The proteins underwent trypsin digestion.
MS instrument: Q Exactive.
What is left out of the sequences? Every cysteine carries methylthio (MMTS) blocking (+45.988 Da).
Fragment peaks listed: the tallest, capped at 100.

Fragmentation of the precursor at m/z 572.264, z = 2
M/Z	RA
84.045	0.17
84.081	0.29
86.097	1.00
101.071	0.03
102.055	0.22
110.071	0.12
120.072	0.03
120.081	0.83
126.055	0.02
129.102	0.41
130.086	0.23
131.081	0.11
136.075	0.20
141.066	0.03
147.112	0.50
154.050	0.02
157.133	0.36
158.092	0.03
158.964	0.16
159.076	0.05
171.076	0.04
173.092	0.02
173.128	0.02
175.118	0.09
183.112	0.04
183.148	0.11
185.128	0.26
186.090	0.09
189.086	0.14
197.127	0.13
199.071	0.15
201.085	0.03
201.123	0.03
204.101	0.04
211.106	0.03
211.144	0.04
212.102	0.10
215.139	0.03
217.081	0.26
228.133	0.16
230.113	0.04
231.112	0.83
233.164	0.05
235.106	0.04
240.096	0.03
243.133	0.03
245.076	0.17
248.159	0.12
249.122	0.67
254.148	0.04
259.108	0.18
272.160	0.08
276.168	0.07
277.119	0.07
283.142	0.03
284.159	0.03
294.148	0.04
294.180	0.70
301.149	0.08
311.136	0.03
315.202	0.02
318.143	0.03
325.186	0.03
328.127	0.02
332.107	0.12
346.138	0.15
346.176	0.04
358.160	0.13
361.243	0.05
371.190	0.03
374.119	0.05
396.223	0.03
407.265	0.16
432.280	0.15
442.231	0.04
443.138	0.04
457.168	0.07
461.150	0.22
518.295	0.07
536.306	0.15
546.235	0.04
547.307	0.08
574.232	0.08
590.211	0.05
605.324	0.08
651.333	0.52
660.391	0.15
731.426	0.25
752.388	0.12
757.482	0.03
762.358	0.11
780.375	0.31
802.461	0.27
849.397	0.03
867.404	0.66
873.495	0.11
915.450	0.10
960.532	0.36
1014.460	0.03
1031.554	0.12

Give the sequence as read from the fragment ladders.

In neutral form, the 2+ precursor at m/z 572.264 has a mass of 1142.513 Da.

y ions, from the C-terminus, starting at water plus a proton (19.018):
y1 147.112: +128.094 = K
y2 294.180: +147.068 = F
y3 407.265: +113.085 = L/I
y4 536.306: +129.041 = E
y5 651.333: +115.027 = D
y6 780.375: +129.042 = E
y7 867.404: +87.029 = S
Between the last y ion and the whole peptide (MH+): 276.12 = a gap that fits E + F (order open)

From these steps alone: <gap 276.12>SEDELFK. Mass does not tell L from I, so L stands for either.

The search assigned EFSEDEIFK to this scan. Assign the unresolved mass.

276.12 Da is EF, whose residues add up to 276.111.
The peptide's calculated mass is 1142.513 Da.

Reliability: 0.99
Matched peaks: {"147.112": "y1", "294.180": "y2", "407.265": "y3", "536.306": "y4", "651.333": "y5", "780.375": "y6", "867.404": "y7", "277.119": "b2", "129.102": "y1-H2O", "130.086": "y1-NH3", "276.168": "y2-H2O", "518.295": "y4-H2O", "762.358": "y6-H2O", "849.397": "y7-H2O", "259.108": "b2-H2O", "346.138": "b3-H2O", "590.211": "b5-H2O", "102.055": "a1", "249.122": "a2", "189.086": "internal SE-CO", "199.071": "internal SE-H2O", "215.139": "internal EI-CO", "217.081": "internal SE", "235.106": "internal FS", "243.133": "internal EI", "245.076": "internal ED", "332.107": "internal SED", "358.160": "internal DEI", "374.119": "internal EDE", "461.150": "internal SEDE", "84.045": "imm(E-H2O)", "84.081": "imm(K-NH3)", "86.097": "imm(L/I)", "120.081": "imm(F)"}